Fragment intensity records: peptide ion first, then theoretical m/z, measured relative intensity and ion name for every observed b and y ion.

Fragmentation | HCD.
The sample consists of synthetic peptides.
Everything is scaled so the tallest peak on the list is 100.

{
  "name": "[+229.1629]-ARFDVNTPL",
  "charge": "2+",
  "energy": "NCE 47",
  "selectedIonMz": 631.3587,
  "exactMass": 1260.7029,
  "data": {"132.102": [1, "y1"], "229.155": [85, "y2"], "301.207": [10, "b1"], "330.202": [3, "y3"], "360.206": [100, "b4^2+"], "409.740": [4, "b5^2+"], "444.245": [6, "y4"], "457.308": [6, "b2"], "466.761": [14, "b6^2+"], "604.377": [2, "b3"], "719.404": [23, "b4"], "818.472": [3, "b5"], "932.515": [6, "b6"]}
}

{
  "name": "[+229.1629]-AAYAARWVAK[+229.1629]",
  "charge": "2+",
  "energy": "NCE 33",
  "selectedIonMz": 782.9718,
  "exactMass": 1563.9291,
  "data": {"301.207": [83, "b1"], "372.244": [55, "b2"], "376.276": [100, "y1"], "447.313": [64, "y2"], "535.308": [42, "b3"], "546.381": [19, "y3"], "595.338": [44, "b9^2+"], "606.345": [33, "b4"], "677.382": [21, "b5"], "732.461": [79, "y4"], "833.483": [38, "b6"], "1030.636": [29, "y7"], "1118.631": [18, "b8"], "1189.668": [26, "b9"], "1193.699": [28, "y8"], "1264.736": [37, "y9"]}
}

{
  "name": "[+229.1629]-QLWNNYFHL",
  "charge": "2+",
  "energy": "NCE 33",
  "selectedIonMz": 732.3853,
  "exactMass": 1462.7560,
  "data": {"269.161": [100, "y2"], "358.229": [18, "b1"], "416.229": [16, "y3"], "471.313": [23, "b2"], "579.293": [3, "y4"], "657.392": [20, "b3"], "666.838": [15, "b8^2+"], "693.336": [4, "y5"], "771.435": [20, "b4"], "807.378": [2, "y6"], "885.478": [61, "b5"], "993.458": [1, "y7"], "1048.541": [63, "b6"], "1106.542": [2, "y8"], "1195.610": [59, "b7"]}
}

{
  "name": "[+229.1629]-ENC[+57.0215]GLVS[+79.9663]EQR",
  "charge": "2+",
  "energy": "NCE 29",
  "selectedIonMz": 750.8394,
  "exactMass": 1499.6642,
  "data": {"175.119": [35, "y1"], "303.178": [100, "y2"], "359.213": [24, "b1"], "432.220": [21, "y3"], "473.256": [8, "b2"], "599.219": [5, "y4"], "633.286": [11, "b3"], "690.308": [15, "b4"], "803.392": [34, "b5"], "902.460": [21, "b6"]}
}

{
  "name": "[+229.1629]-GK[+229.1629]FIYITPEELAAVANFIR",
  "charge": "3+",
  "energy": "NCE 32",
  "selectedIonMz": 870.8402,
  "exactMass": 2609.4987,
  "data": {"175.119": [11, "y1"], "288.203": [2, "y2"], "322.728": [3, "b2^2+"], "396.263": [15, "b3^2+"], "435.271": [2, "y3"], "452.805": [49, "b4^2+"], "534.336": [100, "b5^2+"], "549.314": [4, "y4"], "590.878": [67, "b6^2+"], "620.352": [13, "y5"], "641.402": [77, "b7^2+"], "644.450": [3, "b2"], "665.362": [5, "y12^2+"], "715.886": [2, "y13^2+"], "719.420": [13, "y6"], "754.450": [11, "b9^2+"], "790.457": [24, "y7"], "818.971": [23, "b10^2+"], "861.494": [31, "y8"], "875.513": [9, "b11^2+"], "904.602": [10, "b4"], "911.032": [7, "b12^2+"], "946.550": [5, "b13^2+"], "974.578": [16, "y9"], "996.085": [1, "b14^2+"], "1067.665": [15, "b5"], "1103.621": [13, "y10"], "1180.749": [10, "b6"], "1232.663": [8, "y11"], "1281.797": [11, "b7"], "1329.716": [56, "y12"], "1430.764": [15, "y13"], "1543.848": [5, "y14"], "1706.911": [4, "y15"]}
}

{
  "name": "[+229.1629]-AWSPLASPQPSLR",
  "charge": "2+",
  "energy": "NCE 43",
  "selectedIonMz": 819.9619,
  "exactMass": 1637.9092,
  "data": {"175.119": [34, "y1"], "288.203": [6, "y2"], "301.207": [100, "b1"], "375.235": [1, "y3"], "472.288": [16, "y4"], "487.287": [31, "b2"], "574.319": [30, "b3"], "600.346": [1, "y5"], "671.371": [1, "b4"], "697.399": [11, "y6"], "784.456": [14, "b5"], "855.493": [11, "b6"], "942.525": [4, "b7"], "968.552": [2, "y9"], "1065.605": [9, "y10"], "1152.637": [4, "y11"], "1338.716": [3, "y12"]}
}

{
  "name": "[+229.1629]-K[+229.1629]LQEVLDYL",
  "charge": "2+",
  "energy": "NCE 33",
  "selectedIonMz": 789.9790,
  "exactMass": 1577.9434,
  "data": {"295.165": [5, "y2"], "479.310": [14, "b4^2+"], "528.845": [23, "b5^2+"], "585.387": [21, "b6^2+"], "587.428": [2, "b1"], "642.900": [100, "b7^2+"], "700.512": [1, "b2"], "724.432": [21, "b8^2+"], "828.571": [1, "b3"], "957.613": [2, "b4"], "1056.682": [3, "b5"], "1169.766": [2, "b6"], "1284.793": [2, "b7"]}
}

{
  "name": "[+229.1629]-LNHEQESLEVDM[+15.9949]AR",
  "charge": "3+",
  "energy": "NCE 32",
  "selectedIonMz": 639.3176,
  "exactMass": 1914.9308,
  "data": {"175.119": [9, "y1"], "246.156": [4, "y2"], "297.682": [49, "b3^2+"], "343.254": [5, "b1"], "362.203": [88, "b4^2+"], "393.191": [18, "y3"], "426.232": [100, "b5^2+"], "457.297": [35, "b2"], "490.754": [95, "b6^2+"], "508.218": [21, "y4"], "534.270": [70, "b7^2+"], "590.812": [10, "b8^2+"], "594.356": [49, "b3"], "607.287": [34, "y5"], "655.333": [33, "b9^2+"], "704.867": [3, "b10^2+"], "723.399": [38, "b4"], "730.328": [2, "y12^2+"], "736.329": [47, "y6"], "762.381": [7, "b11^2+"], "849.413": [19, "y7"], "851.457": [5, "b5"], "871.417": [1, "b13^2+"], "936.445": [27, "y8"], "980.500": [4, "b6"], "1065.488": [15, "y9"], "1193.547": [7, "y10"]}
}

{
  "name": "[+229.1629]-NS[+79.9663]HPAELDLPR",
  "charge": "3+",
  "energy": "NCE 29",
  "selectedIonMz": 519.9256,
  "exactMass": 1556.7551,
  "data": {"175.119": [14, "y1"], "272.172": [13, "y2"], "324.639": [19, "b3^2+"], "344.213": [7, "b1"], "373.165": [6, "b4^2+"], "385.256": [49, "y3"], "408.684": [17, "b5^2+"], "455.753": [100, "y8^2+"], "473.205": [18, "b6^2+"], "500.283": [28, "y4"], "511.211": [3, "b2"], "524.283": [3, "y9^2+"], "529.747": [3, "b7^2+"], "587.261": [18, "b8^2+"], "613.367": [29, "y5"], "648.270": [7, "b3"], "742.409": [56, "y6"], "813.446": [36, "y7"], "910.499": [22, "y8"]}
}

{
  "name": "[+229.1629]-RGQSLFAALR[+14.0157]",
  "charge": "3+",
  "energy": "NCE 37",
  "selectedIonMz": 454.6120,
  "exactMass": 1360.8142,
  "data": {"189.135": [91, "y1"], "193.639": [8, "b1^2+"], "222.150": [7, "b2^2+"], "222.650": [1, "y4^2+"], "286.179": [8, "b3^2+"], "296.184": [3, "y5^2+"], "302.219": [10, "y2"], "329.695": [29, "b4^2+"], "373.256": [42, "y3"], "386.237": [27, "b5^2+"], "443.293": [18, "b2"], "444.293": [100, "y4"], "459.772": [68, "b6^2+"], "460.272": [26, "y8^2+"], "495.290": [89, "b7^2+"], "530.809": [60, "b8^2+"], "571.351": [4, "b3"], "587.351": [9, "b9^2+"], "591.361": [99, "y5"], "658.383": [6, "b4"], "704.445": [13, "y6"], "771.467": [9, "b5"], "791.477": [10, "y7"], "918.536": [4, "b6"], "919.536": [5, "y8"], "976.557": [5, "y9"], "989.573": [6, "b7"], "1060.610": [7, "b8"]}
}

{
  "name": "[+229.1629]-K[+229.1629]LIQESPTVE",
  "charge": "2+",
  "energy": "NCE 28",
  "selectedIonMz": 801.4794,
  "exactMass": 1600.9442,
  "data": {"247.129": [8, "y2"], "445.229": [38, "y4"], "532.261": [7, "y5"], "535.852": [28, "b5^2+"], "579.368": [62, "b6^2+"], "587.428": [5, "b1"], "627.895": [6, "b7^2+"], "678.419": [100, "b8^2+"], "700.512": [3, "b2"], "727.953": [88, "b9^2+"], "813.596": [9, "b3"], "941.655": [7, "b4"], "1070.697": [14, "b5"], "1157.729": [33, "b6"]}
}

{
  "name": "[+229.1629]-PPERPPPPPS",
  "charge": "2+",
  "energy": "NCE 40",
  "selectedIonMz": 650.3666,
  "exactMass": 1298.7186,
  "data": {"203.103": [26, "y2"], "300.155": [77, "y3"], "327.223": [6, "b1"], "397.208": [85, "y4"], "403.740": [14, "b5^2+"], "452.266": [41, "b6^2+"], "494.261": [38, "y5"], "500.793": [100, "b7^2+"], "549.319": [60, "b8^2+"], "553.318": [27, "b3"], "591.314": [58, "y6"], "597.845": [5, "b9^2+"], "709.419": [21, "b4"], "747.415": [12, "y7"], "876.457": [3, "y8"], "903.525": [3, "b6"], "973.510": [45, "y9"], "1000.578": [3, "b7"]}
}

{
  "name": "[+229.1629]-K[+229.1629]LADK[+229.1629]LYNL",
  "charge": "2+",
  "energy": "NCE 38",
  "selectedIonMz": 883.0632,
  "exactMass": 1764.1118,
  "data": {"246.145": [2, "y2"], "443.792": [11, "b4^2+"], "587.428": [54, "b1"], "622.421": [52, "b5^2+"], "678.963": [59, "b6^2+"], "700.512": [18, "b2"], "760.494": [47, "b7^2+"], "771.549": [15, "b3"], "817.516": [57, "b8^2+"], "879.550": [51, "y5"], "886.576": [100, "b4"], "994.577": [8, "y6"], "1065.614": [11, "y7"], "1178.698": [14, "y8"]}
}

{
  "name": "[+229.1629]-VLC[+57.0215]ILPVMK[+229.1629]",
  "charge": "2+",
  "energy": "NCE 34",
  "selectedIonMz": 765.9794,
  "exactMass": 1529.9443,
  "data": {"329.239": [49, "b1"], "376.276": [23, "y1"], "442.323": [26, "b2"], "507.316": [18, "y2"], "602.353": [32, "b3"], "606.385": [3, "y3"], "703.437": [100, "y4"], "715.437": [39, "b4"], "816.521": [27, "y5"], "828.521": [56, "b5"], "925.574": [2, "b6"], "929.606": [8, "y6"], "1024.643": [6, "b7"], "1089.636": [12, "y7"], "1155.683": [4, "b8"], "1202.720": [15, "y8"]}
}